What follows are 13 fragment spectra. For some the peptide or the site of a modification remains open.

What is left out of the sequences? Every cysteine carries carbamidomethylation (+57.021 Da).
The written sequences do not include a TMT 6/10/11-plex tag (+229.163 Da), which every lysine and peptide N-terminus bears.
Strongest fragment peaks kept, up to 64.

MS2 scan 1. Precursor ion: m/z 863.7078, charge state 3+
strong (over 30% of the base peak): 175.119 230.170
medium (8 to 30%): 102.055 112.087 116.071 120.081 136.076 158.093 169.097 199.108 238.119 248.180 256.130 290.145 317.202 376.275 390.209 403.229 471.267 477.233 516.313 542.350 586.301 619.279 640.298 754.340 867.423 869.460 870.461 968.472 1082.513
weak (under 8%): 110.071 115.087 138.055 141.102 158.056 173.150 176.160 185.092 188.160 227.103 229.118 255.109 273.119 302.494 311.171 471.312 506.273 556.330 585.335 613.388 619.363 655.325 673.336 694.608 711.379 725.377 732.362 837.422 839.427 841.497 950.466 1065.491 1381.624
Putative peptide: no reliable match

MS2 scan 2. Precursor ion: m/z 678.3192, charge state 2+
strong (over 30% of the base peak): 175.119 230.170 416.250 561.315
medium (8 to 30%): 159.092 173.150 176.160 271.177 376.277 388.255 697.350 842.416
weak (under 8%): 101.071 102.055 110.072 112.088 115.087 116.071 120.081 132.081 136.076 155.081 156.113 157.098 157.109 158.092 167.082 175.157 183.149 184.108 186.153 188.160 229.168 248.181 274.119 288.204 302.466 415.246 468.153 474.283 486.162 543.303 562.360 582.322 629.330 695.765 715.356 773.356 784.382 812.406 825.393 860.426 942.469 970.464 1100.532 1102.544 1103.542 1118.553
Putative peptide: WPS[Phospho]DSWIR
Estimated probability: 85%
Competing matches: WPSDS[Phospho]WIR 15%
PTMs: phosphorylation on S3 | Chemical formula: C57[13C]4H88N14[15N]O18P | Monoisotopic mass: 1354.6274 Da | Precursor mass error: -2.6 ppm | Source protein: Rho GTPase-activating protein SYDE2 (SYDE2, Q5VT97)
Ions assigned (best match): y1 +R (175.119); y2 +I (288.204); y3 +W (474.283); y4 +S (561.315); b1 +W (416.250); y1-H2O (157.109); y1-NH3 (158.092); y2-NH3 (271.177); y4-H2O (543.303); y7-H3PO4 (842.416); b3-H3PO4 (582.322); b4-H3PO4 (697.350); b5-H3PO4 (784.382); b6-H3PO4 (970.464); a1 (388.255); precursor-H3PO4^2 (629.330); SW internal (274.119); imm R-NH3 (112.088); imm W (159.092); tag ion (230.170)

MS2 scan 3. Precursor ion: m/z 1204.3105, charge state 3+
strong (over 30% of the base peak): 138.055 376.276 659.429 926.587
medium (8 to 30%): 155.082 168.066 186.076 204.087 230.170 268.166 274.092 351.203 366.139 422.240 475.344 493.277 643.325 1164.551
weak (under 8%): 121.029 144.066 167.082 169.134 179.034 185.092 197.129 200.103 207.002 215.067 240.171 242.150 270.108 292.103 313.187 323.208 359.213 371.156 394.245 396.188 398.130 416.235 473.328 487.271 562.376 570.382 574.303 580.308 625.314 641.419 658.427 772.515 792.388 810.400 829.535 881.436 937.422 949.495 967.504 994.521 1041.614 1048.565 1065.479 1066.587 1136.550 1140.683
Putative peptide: EGASS[Phospho]PVQVPGPVAASTEALLQAVDPGLPSVK as its M+1 isotope
Estimated probability: 95%
PTMs: phosphorylation on S5 | Chemical formula: C151[13C]8H264N37[15N]2O53P | Monoisotopic mass: 3608.9108 Da
Ions assigned: y1 +K (376.276); y2 +V (475.344); y3 +S (562.376); y4 +P (659.429); y5 +L (772.515); y6 +G (829.535); y7 +P (926.587); y8 +D (1041.614); y9 +V (1140.683); b1 +E (359.213); b2 +G (416.235); b3 +A (487.271); b4 +S (574.303); b7 +S[Phospho]PV (937.422); b8 +Q (1065.479); b9 +V (1164.551); y4-H2O (641.419); b5-H3PO4 (643.325); b8-H3PO4 (967.504); a9 (1136.550); PG internal (155.082); PS-H2O internal (167.082); PV-CO internal (169.134); PS internal (185.092); PV internal (197.129); QA internal (200.103); LQ internal (242.150); PVA internal (268.166); DPG internal (270.108); LQA internal (313.187); VPGP internal (351.203); PGPVA internal (422.240); PGPVAA internal (493.277); tag ion (230.170)

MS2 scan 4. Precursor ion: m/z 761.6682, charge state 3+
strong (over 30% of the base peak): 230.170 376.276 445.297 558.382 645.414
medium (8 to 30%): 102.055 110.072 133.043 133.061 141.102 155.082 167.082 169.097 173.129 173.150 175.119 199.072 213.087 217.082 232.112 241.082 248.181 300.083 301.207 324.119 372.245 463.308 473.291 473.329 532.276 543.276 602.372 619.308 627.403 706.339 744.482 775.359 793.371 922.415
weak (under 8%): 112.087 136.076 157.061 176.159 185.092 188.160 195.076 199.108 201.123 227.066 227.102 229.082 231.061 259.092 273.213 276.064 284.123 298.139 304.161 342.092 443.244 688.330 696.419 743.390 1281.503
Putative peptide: AACSSSEEDDCVSLS[Phospho]K
Estimated probability: 99%
PTMs: phosphorylation on S15 | Chemical formula: C82[13C]8H150N21[15N]2O39PS2 | Monoisotopic mass: 2281.9849 Da | Precursor mass error: -0.9 ppm | Source protein: Mitochondrial fission regulator 1-like (MTFR1L, Q9H019)
Ions assigned: y1 +K (376.276); y2 +S[Phospho] (543.276); y4 +SL (743.390); b1 +A (301.207); b2 +A (372.245); b3 +C (532.276); b4 +S (619.308); b5 +S (706.339); b6 +S (793.371); b7 +E (922.415); b10 +EDD (1281.503); y2-H3PO4 (445.297); y3-H3PO4 (558.382); y4-H3PO4 (645.414); y5-H3PO4 (744.482); b5-H2O (688.330); b6-H2O (775.359); a1 (273.213); SL-CO internal (173.129); SE-H2O internal (199.072); SL internal (201.123); SE internal (217.082); DD internal (231.061); EE-H2O internal (241.082); EE internal (259.092); DC internal (276.064); imm E (102.055); imm C(cam) (133.043); tag ion (230.170)

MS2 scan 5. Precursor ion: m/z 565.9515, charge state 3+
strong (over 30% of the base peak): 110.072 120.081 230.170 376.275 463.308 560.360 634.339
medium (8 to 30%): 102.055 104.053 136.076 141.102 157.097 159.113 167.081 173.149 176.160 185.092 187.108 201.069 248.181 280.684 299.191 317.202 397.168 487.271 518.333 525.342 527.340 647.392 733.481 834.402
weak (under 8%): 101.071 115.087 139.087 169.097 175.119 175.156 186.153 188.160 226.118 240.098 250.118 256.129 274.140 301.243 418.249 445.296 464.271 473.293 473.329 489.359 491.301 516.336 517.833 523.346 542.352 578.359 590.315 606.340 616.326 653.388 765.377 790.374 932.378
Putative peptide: STS[Phospho]FMSVSPSK
Estimated probability: 95%
PTMs: phosphorylation on S3 | Chemical formula: C65[13C]8H121N14[15N]2O25PS | Monoisotopic mass: 1694.8356 Da | Precursor mass error: -1.7 ppm | Source protein: DEP domain-containing mTOR-interacting protein (DEPTOR, Q8TB45)
Ions assigned: y1 +K (376.275); y2 +S (463.308); y3 +P (560.360); y3^2 (280.684); y4 +S (647.392); b1 +S (317.202); b2 +T (418.249); y2-H2O (445.296); y3-H2O (542.352); b3-H3PO4 (487.271); b4-H3PO4 (634.339); b5-H3PO4 (765.377); b6-H2O (932.378); SP-CO internal (157.097); SV-CO internal (159.113); SP-H2O internal (167.081); SV-H2O internal (169.097); SP internal (185.092); SV internal (187.108); SVS-H2O internal (256.129); SVS internal (274.140); imm M (104.053); imm F (120.081); tag ion (230.170)

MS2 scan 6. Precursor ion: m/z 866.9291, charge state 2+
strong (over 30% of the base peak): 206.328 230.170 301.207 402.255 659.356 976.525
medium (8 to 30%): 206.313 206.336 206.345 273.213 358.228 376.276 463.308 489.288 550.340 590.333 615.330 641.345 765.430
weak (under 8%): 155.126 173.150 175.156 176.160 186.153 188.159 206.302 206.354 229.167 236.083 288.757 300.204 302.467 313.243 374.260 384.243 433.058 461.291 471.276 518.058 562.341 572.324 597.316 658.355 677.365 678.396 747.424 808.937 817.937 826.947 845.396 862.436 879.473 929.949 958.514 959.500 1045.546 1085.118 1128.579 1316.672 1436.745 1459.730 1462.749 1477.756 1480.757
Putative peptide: ATSTS[Phospho]PNSQSSK
Estimated probability: 99%
PTMs: phosphorylation on S5 | Chemical formula: C62[13C]8H120N17[15N]2O29P | Monoisotopic mass: 1731.8446 Da | Precursor mass error: -0.6 ppm | Source protein: Protein PRRC2C (PRRC2C, Q9Y520)
Ions assigned: y1 +K (376.276); y2 +S (463.308); y3 +S (550.340); y4 +Q (678.396); y5 +S (765.430); y6 +N (879.473); y7 +P (976.525); b1 +A (301.207); b2 +T (402.255); b3 +S (489.288); b4 +T (590.333); y5-H2O (747.424); y7-H2O (958.514); y7-NH3 (959.500); y8-H3PO4 (1045.546); b2-H2O (384.243); b3-H2O (471.276); b4-H2O (572.324); b5-H3PO4 (659.356); a1 (273.213); a2 (374.260); a3 (461.291); a4 (562.341); precursor-H3PO4^2 (817.937); tag ion (230.170)

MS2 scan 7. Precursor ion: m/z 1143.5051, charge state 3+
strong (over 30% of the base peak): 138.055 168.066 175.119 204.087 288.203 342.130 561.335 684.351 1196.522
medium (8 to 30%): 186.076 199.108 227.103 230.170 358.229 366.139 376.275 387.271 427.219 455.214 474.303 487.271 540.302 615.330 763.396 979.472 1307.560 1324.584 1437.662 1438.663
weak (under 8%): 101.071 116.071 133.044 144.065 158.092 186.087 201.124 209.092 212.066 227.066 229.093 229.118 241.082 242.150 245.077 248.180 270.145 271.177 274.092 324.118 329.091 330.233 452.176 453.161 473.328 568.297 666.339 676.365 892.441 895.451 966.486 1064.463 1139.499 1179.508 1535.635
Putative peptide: QEQS[Phospho]PNANNDQPEDLIQGCSESDSSVLR as its M+2 isotope
Estimated probability: 98%
PTMs: phosphorylation on S4 | Chemical formula: C131[13C]4H218N40[15N]O59PS | Monoisotopic mass: 3425.4881 Da | Source protein: Nucleosome-remodeling factor subunit BPTF (BPTF, Q12830)
Ions assigned: y1 +R (175.119); y2 +L (288.203); y3 +V (387.271); y4 +S (474.303); y5 +S (561.335); y6 +D (676.365); y7 +S (763.396); y8 +E (892.441); y9 +S (979.472); y10 +C (1139.499); y11 +G (1196.522); y12 +Q (1324.584); y13 +I (1437.662); b1 +Q (358.229); b2 +E (487.271); b3 +Q (615.330); b7 (1064.463); b11 (1535.635); y1-NH3 (158.092); y2-NH3 (271.177); y12-NH3 (1307.560); b4-H3PO4 (684.351); b6-H3PO4 (895.451); b7-H3PO4 (966.486); a1 (330.233); PED-H2O internal (324.118); PED internal (342.130); PEDL internal (455.214); PEDLI internal (568.297); imm Q (101.071); imm C(cam) (133.044); tag ion (230.170); y13+i (1438.663)

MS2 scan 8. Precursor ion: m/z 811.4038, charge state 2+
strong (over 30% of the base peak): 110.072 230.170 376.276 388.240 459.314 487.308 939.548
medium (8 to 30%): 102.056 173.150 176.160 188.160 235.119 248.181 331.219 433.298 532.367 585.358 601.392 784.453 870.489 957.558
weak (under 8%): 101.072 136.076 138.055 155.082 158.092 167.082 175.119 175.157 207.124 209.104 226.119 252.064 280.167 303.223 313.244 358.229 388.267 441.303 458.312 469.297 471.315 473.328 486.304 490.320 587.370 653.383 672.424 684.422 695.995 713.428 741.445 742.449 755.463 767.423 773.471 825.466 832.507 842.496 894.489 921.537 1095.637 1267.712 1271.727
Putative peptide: TGVPS[Phospho]TAS[Phospho]VGK
Estimated probability: 98%
PTMs: phosphorylation on S5 and phosphorylation on S8 | Chemical formula: C58[13C]8H116N14[15N]2O26P2 | Monoisotopic mass: 1620.7931 Da | Precursor mass error: -0.0 ppm | Source protein: Protein ITPRID2 (ITPRID2, P28290)
Ions assigned: y1 +K (376.276); y2 +G (433.298); y3 +V (532.367); b1 +T (331.219); b2 +G (388.240); b3 +V (487.308); y4-H3PO4 (601.392); y5-H3PO4 (672.424); y6-H3PO4 (773.471); b3-H2O (469.297); b5-H3PO4 (653.383); b7-H3PO4 (825.466); a1 (303.223); a3 (459.314); tag ion (230.170)

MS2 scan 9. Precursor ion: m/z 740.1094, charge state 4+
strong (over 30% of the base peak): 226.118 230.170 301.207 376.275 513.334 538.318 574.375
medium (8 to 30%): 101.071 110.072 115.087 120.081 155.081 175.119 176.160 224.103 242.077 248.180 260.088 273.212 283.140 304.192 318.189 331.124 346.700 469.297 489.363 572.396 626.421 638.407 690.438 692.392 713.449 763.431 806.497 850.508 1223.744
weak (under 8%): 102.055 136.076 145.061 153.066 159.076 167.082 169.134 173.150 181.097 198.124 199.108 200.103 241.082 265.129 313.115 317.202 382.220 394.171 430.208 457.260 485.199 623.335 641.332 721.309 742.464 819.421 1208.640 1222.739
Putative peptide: not identified

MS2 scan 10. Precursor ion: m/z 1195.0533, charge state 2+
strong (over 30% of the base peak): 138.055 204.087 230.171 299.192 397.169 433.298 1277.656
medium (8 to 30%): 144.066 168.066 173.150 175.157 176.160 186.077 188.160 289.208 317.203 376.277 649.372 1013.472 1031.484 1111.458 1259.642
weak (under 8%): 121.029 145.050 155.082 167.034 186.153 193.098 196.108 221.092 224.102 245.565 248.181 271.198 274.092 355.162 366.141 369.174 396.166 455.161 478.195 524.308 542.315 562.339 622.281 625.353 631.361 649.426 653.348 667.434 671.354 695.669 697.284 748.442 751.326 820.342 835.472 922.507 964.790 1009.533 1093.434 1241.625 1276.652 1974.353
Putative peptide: none found

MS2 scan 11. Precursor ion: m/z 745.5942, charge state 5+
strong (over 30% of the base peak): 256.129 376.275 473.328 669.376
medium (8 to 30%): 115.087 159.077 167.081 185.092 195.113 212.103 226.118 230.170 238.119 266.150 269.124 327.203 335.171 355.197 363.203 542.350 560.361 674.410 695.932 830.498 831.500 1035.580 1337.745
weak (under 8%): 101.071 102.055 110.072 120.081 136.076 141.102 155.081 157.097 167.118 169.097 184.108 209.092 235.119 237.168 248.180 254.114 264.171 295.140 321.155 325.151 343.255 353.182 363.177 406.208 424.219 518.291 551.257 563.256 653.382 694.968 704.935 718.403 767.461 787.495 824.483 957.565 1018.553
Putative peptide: unidentified

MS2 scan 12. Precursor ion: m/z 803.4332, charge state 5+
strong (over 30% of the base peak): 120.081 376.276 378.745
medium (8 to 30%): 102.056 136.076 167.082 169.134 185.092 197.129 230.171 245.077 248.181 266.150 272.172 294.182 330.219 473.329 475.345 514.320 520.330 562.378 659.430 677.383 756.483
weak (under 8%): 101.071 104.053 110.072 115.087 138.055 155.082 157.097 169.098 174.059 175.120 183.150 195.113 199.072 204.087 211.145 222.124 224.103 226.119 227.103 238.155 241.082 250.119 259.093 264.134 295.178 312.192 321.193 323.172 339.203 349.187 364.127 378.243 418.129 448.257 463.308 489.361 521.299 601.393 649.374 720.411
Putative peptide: unassigned

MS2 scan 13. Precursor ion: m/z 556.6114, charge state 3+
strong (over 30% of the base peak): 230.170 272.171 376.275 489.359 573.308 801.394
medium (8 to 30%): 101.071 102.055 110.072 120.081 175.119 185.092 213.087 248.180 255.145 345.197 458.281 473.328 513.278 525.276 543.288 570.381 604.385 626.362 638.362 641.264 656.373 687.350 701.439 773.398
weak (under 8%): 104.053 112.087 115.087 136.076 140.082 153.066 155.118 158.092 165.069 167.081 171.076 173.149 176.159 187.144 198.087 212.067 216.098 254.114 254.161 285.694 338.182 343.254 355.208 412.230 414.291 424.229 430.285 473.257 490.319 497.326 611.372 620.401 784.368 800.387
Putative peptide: DIDNNLITST[Phospho]PR
Estimated probability: 90%
PTMs: phosphorylation on T10 | Chemical formula: C64[13C]4H116N18[15N]O27P | Monoisotopic mass: 1666.8130 Da | Precursor mass error: -0.4 ppm | Source protein: CTD small phosphatase-like protein 2 (CTDSPL2, Q05D32)
Ions assigned: y1 +R (175.119); y2 +P (272.171); y5 +TST[Phospho] (641.264); b1 +D (345.197); b2 +I (458.281); b3 +D (573.308); b4 +N (687.350); b5 +N (801.394); y1-NH3 (158.092); y2-H2O (254.161); y2-NH3 (255.145); y3-H3PO4 (355.208); y5-H3PO4 (543.288); y6-H3PO4 (656.373); b5-NH3 (784.368); a2 (430.285); a5 (773.398); imm R-NH3 (112.087); tag ion (230.170)

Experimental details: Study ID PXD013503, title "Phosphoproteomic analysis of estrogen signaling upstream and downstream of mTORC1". The sample is from Homo sapiens. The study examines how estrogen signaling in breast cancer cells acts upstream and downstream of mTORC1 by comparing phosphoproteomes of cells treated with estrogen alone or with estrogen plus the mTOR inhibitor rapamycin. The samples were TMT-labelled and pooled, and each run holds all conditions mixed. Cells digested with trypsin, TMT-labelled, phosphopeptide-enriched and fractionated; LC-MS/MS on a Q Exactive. What were the spectra measured on? Q Exactive.